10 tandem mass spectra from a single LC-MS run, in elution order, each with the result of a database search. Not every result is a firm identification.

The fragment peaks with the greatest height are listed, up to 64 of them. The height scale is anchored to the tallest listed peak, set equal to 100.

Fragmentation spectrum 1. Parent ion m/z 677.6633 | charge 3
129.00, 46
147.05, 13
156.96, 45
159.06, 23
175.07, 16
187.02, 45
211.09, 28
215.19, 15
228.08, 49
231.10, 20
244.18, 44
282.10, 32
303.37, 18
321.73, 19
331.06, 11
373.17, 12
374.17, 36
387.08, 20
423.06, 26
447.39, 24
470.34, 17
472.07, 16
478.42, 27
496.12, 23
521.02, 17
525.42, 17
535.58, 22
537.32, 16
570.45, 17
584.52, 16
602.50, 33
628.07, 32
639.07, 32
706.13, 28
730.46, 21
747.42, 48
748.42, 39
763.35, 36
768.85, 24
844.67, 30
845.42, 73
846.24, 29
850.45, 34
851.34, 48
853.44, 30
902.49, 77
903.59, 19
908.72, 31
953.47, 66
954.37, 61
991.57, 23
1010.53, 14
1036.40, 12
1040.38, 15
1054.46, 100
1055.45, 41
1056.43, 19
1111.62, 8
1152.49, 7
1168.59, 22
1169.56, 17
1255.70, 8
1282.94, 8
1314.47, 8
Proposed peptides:
1. KVSMEQCGGEVQGQIPGRQ [0.40]
Explained peaks: y1-H2O (129.00), y1 (147.05), b2-NH3 (211.09), b2 (228.08), y2 (303.37), b10 2+ (525.42), y5 (570.45), b12 2+ (639.07), b8-H2O (845.42), b8-H2O isotope (846.24), y17 2+ (902.49), y10 (1111.62), y11 (1168.59), y11 isotope (1169.56)

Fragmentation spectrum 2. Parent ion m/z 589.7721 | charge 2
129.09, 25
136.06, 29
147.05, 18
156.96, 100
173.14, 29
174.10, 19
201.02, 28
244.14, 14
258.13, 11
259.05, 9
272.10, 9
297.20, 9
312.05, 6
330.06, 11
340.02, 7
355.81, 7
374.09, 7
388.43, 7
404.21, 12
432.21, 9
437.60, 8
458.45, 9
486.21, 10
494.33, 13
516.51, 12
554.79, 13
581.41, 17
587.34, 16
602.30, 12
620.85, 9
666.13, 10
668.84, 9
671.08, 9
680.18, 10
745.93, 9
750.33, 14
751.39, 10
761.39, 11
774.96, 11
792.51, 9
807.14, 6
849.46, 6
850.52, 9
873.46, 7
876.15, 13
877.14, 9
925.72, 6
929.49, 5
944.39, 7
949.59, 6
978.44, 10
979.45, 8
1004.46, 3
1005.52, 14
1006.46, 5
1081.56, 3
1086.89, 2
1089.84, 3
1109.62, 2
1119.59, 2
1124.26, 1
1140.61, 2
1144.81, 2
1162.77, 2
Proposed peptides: unassigned

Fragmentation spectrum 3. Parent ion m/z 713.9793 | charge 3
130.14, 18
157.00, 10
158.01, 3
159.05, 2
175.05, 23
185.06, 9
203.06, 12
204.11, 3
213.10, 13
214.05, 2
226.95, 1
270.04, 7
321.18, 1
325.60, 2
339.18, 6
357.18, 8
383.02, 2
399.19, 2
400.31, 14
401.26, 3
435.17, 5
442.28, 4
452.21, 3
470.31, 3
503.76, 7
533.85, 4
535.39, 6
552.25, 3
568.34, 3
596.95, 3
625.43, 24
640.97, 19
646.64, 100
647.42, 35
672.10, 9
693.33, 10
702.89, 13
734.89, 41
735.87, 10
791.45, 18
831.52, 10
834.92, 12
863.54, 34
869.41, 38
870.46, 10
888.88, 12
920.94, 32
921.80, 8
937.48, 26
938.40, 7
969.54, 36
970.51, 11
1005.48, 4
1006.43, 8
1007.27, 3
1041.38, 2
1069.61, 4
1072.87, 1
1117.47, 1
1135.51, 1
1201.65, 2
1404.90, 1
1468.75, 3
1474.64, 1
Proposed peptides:
1. TTPDGSIGEM[Oxidation]EHPENEPAGR [0.99]
Backbone bonds with an ion: 10 of 19; From protein: Protocadherin 1 (Pcdh1, E0CXD4); Order not fixed by the main ion series: G8-M10, P13-E16, P17-R20
Explained peaks: y1-H2O (157.00), y1 or a2 (175.05), b2-H2O (185.06), b2 (203.06), y4 (400.31), y4 isotope (401.26), y8 2+ (435.17), y6-H2O (625.43), y18 3+ (646.64), b7 (672.10), y13 2+ (734.89), y14 2+ (791.45), y15 2+ (834.92), y16 2+ (863.54), y8 (869.41), y8 isotope (870.46), y17 2+ (920.94), y18 2+ (969.54), b10 (1005.48), y9 (1006.43), y9 isotope (1007.27), y10 (1135.51), y13 (1468.75)

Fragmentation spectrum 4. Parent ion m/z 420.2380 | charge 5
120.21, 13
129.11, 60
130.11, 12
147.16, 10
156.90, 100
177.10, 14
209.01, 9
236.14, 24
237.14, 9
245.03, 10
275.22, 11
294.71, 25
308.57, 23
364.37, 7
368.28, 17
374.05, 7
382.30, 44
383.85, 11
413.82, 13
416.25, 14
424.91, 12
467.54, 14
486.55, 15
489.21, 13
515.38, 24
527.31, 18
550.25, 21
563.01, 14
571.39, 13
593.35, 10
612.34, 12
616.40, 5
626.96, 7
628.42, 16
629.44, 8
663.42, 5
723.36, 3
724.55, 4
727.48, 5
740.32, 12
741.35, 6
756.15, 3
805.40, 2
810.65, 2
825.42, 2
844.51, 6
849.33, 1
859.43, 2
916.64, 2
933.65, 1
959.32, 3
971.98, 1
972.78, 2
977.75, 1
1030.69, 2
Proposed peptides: no peptide assigned

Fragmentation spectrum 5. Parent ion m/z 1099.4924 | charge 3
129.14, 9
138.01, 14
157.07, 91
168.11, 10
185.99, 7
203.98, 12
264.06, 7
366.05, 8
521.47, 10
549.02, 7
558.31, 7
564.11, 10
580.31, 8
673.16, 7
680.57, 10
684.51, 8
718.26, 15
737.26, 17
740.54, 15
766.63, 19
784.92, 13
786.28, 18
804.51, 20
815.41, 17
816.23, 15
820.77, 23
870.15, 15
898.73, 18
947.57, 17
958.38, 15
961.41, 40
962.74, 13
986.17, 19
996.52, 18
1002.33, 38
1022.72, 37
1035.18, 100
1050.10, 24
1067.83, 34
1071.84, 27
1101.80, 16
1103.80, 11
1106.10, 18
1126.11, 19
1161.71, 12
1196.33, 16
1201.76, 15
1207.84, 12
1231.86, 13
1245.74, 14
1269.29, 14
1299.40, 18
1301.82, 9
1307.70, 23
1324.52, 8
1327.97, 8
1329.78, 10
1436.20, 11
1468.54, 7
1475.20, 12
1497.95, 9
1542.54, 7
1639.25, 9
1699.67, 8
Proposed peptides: no reliable match

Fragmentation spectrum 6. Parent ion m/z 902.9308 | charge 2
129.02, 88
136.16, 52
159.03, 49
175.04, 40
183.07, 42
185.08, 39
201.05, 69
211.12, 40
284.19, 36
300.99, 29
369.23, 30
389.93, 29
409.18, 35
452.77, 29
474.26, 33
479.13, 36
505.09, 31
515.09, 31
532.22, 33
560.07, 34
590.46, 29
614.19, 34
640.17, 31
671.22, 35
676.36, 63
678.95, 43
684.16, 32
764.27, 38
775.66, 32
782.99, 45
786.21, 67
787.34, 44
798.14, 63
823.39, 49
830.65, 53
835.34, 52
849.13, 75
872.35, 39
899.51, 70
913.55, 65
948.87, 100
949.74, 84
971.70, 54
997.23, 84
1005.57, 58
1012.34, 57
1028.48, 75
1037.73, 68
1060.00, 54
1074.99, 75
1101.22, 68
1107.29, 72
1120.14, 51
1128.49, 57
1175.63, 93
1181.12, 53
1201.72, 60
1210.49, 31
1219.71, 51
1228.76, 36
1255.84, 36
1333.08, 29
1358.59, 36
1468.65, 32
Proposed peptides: no confident match

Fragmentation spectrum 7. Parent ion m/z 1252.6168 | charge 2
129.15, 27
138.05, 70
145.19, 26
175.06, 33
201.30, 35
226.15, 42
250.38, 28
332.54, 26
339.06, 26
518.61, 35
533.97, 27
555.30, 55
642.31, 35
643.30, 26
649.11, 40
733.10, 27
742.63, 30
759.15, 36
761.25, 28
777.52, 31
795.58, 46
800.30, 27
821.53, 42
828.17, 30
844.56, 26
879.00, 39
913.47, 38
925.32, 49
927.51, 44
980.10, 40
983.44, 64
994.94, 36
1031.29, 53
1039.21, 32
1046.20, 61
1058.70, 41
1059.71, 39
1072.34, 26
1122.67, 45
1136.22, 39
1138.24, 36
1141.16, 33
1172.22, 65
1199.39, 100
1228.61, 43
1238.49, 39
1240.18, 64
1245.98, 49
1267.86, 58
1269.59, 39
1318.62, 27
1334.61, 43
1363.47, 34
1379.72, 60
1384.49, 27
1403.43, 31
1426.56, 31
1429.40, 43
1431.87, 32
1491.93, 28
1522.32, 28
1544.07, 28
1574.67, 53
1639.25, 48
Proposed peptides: unidentified

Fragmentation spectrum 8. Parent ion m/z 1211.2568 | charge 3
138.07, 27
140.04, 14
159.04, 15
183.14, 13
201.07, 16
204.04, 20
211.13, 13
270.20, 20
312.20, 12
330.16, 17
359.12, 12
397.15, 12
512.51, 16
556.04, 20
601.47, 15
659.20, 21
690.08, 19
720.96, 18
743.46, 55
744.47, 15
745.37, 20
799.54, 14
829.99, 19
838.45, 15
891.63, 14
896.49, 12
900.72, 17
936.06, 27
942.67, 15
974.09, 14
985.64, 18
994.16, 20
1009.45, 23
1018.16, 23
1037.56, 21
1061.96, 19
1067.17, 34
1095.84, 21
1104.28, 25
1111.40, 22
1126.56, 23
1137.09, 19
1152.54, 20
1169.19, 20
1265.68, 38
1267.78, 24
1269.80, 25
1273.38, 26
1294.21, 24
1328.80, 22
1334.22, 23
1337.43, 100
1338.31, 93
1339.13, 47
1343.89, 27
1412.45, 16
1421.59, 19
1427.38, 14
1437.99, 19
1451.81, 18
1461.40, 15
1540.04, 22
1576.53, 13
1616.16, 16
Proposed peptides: no confident match

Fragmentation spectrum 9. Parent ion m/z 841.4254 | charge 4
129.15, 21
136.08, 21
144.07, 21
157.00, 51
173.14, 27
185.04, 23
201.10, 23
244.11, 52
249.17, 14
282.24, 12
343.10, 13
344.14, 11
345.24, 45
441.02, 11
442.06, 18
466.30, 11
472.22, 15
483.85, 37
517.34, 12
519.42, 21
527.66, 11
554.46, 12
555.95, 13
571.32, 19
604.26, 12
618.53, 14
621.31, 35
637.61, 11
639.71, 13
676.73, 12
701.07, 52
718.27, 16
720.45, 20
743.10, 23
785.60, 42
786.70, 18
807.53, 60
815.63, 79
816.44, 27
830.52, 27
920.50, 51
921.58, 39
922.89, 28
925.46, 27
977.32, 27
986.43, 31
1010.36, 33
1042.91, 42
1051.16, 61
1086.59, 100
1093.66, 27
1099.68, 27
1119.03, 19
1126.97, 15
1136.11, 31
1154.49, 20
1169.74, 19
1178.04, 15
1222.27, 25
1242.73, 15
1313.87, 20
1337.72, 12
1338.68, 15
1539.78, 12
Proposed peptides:
1. MKDNDLLVTELYHDPSNDAVTALSVYLTPK [0.90]
Backbone bonds with an ion: 12 of 29; From protein: BTB/POZ domain-containing protein KCTD3 (Kctd3, Q8BFX3); Order not fixed by the main ion series: M1-D5, V8-Y12, H13-D18, T21-A22, Y26-L27, P29-K30
Explained peaks: y1-H2O (129.15), imm Y (136.08), y3 2+ (173.14), y2 (244.11), y3 (345.24), b4-NH3 (472.22), b5 (604.26), y5 (621.31), b18 3+ (701.07), b12 2+ (718.27), y6 (720.45), y7 (807.53), b7 (830.52), y8 (920.50), y8 isotope (921.58), b18 2+ (1051.16), b19 2+ (1086.59), y20-H2O 2+ (1093.66), b20-H2O 2+ (1126.97), b20 2+ (1136.11), b21-NH3 2+ or b21-H2O 2+ (1178.04), b22 2+ (1222.27)

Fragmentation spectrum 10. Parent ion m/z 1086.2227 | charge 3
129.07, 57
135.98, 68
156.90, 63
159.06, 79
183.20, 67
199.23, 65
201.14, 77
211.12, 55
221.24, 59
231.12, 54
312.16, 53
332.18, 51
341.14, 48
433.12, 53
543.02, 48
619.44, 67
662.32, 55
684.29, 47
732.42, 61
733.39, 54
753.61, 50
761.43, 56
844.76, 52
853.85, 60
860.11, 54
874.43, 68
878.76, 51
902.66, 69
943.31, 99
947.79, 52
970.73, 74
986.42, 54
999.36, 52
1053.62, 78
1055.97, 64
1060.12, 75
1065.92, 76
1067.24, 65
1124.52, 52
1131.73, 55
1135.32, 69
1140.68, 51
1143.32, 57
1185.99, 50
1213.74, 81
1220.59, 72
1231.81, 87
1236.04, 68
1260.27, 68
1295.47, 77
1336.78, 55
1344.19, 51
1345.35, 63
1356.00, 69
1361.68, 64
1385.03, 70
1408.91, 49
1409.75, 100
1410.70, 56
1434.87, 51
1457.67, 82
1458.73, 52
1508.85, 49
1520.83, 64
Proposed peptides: no confident match

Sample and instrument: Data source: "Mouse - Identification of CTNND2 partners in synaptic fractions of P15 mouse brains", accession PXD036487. The biological source of the sample is Mus musculus. The study seeks binding partners of the synaptic protein CTNND2 (delta-catenin) in developing synapses. Synaptic membrane fractions from postnatal day 15 mouse brains were immunoprecipitated with an anti-CTNND2 antibody or control rabbit IgG, and the bound proteins were identified by LC-MS/MS. Brain subcellular fractionation gave CHAPS-solubilised synaptic membranes; co-IP used anti-CTNND2 or IgG cross-linked to protein G magnetic beads; on-bead trypsin/LysC digestion; C18 StageTip desalting; LC-MS/MS on an Orbitrap Fusion. Conditions of this sample: strain: Swiss; material: brain synaptic membrane fraction; time: postnatal day 15. Protease used: trypsin. Fragmentation by HCD; spectra measured on Orbitrap Fusion. Low-resolution MS/MS; allow 0.5 m/z on fragment masses.